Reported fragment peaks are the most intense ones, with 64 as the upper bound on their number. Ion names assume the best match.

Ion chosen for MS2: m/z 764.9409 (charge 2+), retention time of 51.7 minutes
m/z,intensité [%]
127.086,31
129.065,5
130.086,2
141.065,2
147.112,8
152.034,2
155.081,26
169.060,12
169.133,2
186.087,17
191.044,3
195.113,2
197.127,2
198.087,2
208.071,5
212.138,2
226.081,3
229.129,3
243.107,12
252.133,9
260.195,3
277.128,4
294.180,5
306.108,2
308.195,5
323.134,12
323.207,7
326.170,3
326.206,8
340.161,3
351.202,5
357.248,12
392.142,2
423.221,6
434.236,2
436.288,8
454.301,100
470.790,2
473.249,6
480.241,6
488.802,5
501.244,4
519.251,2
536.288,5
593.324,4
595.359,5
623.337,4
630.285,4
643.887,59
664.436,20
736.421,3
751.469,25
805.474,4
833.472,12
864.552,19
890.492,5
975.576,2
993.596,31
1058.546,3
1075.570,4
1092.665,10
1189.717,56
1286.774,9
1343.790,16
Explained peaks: {"y4": 454.301, "y12 2+": 643.887, "y11": 1189.717, "y9": 993.596, "internal GP-CO": 127.086, "internal GP": 155.081, "y7": 751.469, "y6": 664.436, "y8": 864.552, "b2": 186.087, "y13": 1343.790, "b4-NH3": 323.134, "y3": 357.248, "b2-NH3": 169.060, "b3": 243.107, "y10": 1092.665, "internal GPP": 252.133, "y12": 1286.774, "y1": 147.112, "y4-H2O": 436.288, "internal PPVE": 423.221, "internal GPPV": 351.202, "internal PPV": 294.180, "internal PLP": 308.195, "y11 2+": 595.359, "internal PPVELS": 623.337, "b11": 1075.570, "y2": 260.195, "b3-NH3": 226.081, "y14 2+": 736.421, "internal PVE": 326.170, "b4": 340.161, "b11-NH3": 1058.546, "internal PV-CO": 169.133, "internal PV": 197.127, "y9-H2O": 975.576, "b6-NH3": 519.251, "y1-NH3": 130.086, "internal PP": 195.113}
Candidates, best first:
* GQGPPVELSPLPPLK [near certain]
Modified residues: none | Molecular formula: C71H117N17O20 | Theoretical neutral mass: 1527.8661 Da | Explained intensity: 84% | Cleavages seen: 13 of 14 | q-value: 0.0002 | Protein's organism: Xenopus laevis | Residues whose order the peaks leave open: P10-L11

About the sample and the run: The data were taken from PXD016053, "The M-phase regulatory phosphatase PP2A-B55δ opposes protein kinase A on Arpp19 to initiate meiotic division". Organism of origin: Xenopus laevis. Digestion enzyme: trypsin. Instrument: Q Exactive Plus.